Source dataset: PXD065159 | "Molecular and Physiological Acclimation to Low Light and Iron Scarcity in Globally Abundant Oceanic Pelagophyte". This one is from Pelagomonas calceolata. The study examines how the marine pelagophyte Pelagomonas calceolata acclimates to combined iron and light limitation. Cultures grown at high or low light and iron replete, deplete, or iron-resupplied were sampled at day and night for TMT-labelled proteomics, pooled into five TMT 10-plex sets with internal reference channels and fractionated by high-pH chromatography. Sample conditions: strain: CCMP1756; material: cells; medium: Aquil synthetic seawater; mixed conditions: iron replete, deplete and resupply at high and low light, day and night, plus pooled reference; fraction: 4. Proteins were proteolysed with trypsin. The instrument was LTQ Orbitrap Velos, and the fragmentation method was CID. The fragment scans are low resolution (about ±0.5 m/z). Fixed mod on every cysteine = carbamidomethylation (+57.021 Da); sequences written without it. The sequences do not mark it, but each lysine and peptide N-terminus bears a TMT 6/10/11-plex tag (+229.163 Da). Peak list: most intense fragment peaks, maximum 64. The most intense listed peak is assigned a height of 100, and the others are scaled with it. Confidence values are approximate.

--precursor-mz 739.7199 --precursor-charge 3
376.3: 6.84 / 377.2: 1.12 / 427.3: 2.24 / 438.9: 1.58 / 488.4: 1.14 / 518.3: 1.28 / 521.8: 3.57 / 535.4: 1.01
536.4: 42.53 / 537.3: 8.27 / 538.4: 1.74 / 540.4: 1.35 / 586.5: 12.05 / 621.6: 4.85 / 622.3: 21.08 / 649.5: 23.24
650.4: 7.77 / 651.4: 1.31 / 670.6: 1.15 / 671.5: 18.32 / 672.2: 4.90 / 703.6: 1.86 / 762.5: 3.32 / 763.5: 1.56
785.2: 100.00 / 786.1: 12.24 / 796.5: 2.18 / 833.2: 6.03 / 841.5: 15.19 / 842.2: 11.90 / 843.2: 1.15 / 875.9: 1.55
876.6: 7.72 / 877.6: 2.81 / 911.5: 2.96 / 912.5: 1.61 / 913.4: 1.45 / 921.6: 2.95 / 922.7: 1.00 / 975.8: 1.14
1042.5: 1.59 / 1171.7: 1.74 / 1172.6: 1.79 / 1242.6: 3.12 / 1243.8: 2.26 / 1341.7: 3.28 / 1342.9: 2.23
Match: QFYQDMEAVNLLCK (confidence 99%)
PTMs: only the fixed ones
Chemical formula: C93[13C]8H159N21[15N]2O28S2
Calculated monoisotopic mass: 2216.1375 Da
Precursor mass error: +0.1 ppm
Matched intensity: 73%
Residues the ladder does not order: Q1-Q4
Identified fragments:
- 376.3: y1
- 377.2: y1 M+1
- 521.8: b6++
- 536.4: y2
- 537.3: y2 M+1
- 586.5: b7++
- 649.5: y3
- 671.5: b9++
- 762.5: y4
- 763.5: y4 M+1
- 785.2: b11++
- 796.5: b4
- 841.5: b12++
- 876.6: y5
- 877.6: y5 M+1
- 911.5: b5
- 912.5: b5 M+1
- 1042.5: b6
- 1242.6: b8
- 1341.7: b9
- 1342.9: b9 M+1